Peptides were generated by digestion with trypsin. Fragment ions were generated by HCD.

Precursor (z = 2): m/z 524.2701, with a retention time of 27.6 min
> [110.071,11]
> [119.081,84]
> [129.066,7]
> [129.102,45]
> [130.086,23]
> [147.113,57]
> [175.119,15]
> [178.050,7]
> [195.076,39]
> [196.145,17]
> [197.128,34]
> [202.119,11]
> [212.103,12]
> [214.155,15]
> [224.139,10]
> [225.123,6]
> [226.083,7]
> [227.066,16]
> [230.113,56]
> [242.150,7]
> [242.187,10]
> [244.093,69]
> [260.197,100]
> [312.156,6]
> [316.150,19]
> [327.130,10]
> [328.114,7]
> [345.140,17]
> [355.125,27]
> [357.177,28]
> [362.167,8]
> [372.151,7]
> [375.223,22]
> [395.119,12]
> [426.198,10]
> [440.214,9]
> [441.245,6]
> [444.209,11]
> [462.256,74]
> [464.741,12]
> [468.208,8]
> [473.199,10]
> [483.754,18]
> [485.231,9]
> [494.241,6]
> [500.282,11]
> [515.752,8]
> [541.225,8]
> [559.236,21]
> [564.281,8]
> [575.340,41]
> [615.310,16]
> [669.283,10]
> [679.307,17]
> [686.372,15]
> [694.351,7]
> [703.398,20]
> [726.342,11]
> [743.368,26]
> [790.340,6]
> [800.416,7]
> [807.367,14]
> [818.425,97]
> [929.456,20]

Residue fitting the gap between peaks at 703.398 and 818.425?
That is a gap of 115.027, so it matches aspartate (D) (residue mass 115.027).

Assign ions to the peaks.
{"147.113": "y1", "260.197": "y2", "375.223": "y3", "462.256": "y4", "575.340": "y5", "703.398": "y6", "818.425": "y7", "230.113": "b2", "345.140": "b3", "473.199": "b4", "129.102": "y1-H2O", "130.086": "y1-NH3", "242.187": "y2-H2O", "686.372": "y6-NH3", "800.416": "y7-H2O", "929.456": "y8-NH3", "464.741": "y8-H2O++", "212.103": "b2-H2O", "327.130": "b3-H2O", "328.114": "b3-NH3", "202.119": "a2", "515.752": "p-NH3++", "214.155": "QI-CO internal", "242.150": "QI internal", "244.093": "QD internal", "316.150": "ISN[Deamidated] internal", "357.177": "DQI internal", "372.151": "QDQ internal", "444.209": "DQIS internal"}

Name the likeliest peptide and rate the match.
* TQDQISN[Deamidated]IK: secure, 99%

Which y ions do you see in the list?
y1, y2, y3, y4, y5, y6 and y7.

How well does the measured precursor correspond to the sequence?
Error in ppm: +1.2 (calculated m/z 524.2695).

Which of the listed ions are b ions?
b2, b3 and b4.

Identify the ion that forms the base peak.
At m/z 260.197: y2, corresponding to the last 2 residues (IK), charge 1+.